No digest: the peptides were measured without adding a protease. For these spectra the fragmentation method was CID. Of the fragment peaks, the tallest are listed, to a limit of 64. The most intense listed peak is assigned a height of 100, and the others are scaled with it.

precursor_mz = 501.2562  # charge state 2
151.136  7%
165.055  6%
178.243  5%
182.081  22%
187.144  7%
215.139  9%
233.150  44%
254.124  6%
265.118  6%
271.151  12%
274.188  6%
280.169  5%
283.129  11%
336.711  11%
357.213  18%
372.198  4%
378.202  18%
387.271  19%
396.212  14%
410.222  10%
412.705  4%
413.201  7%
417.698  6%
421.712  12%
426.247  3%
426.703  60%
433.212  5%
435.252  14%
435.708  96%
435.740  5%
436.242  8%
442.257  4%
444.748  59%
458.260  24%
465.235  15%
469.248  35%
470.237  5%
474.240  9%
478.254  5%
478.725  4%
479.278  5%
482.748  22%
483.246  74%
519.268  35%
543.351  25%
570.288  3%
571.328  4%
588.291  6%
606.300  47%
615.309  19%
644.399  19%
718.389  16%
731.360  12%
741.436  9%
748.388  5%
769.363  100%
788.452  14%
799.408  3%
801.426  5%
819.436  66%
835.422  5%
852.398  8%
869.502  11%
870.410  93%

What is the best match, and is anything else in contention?
NRTFSYTL
Estimated confidence: 0.99

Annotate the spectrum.
215.139 [y2-18]; 233.150 [y2]; 254.124 [b2-17]; 265.118 [int. YT]; 271.151 [b2]; 372.198 [b3]; 378.202 [y3-18]; 396.212 [y3]; 426.703 [b7-18^2+]; 435.708 [b7^2+]; 465.235 [y4-18]; 483.246 [y4]; 519.268 [b4]; 588.291 [b5-18]; 606.300 [b5]; 731.360 [y6]; 769.363 [b6]; 852.398 [b7-18]; 870.410 [b7]

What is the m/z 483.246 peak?
Identity of m/z 483.246: y4 - the last 4 residues (SYTL), charge 1+.

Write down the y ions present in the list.
y2, y3, y4 and y6.

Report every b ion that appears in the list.
b2, b3, b4, b5, b6 and b7.

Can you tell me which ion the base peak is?
You are looking at b6 at m/z 769.363, which corresponds to the first 6 residues (NRTFSY), charge 1+.